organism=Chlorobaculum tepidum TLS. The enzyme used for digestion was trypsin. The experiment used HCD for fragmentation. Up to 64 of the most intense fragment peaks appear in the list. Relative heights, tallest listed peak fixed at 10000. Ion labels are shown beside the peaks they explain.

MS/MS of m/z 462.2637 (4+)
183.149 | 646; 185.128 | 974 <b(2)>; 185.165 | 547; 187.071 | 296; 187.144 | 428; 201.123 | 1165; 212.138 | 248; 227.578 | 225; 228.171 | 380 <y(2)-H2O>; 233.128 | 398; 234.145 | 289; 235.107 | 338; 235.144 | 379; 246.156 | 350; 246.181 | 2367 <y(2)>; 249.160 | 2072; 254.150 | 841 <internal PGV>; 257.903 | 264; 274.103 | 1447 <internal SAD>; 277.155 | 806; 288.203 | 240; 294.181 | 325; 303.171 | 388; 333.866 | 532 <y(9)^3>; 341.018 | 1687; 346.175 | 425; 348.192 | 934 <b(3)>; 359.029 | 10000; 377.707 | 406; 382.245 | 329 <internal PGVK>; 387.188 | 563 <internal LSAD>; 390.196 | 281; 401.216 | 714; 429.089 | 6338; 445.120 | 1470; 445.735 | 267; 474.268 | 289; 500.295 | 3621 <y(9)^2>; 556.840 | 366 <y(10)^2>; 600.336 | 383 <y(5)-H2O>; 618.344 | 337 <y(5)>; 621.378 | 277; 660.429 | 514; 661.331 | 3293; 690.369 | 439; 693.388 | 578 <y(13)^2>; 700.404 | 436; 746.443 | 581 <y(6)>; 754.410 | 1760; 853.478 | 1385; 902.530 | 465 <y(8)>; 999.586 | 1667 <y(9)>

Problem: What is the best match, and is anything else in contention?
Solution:
1) AIYLSADIPGVKKEDVK	confident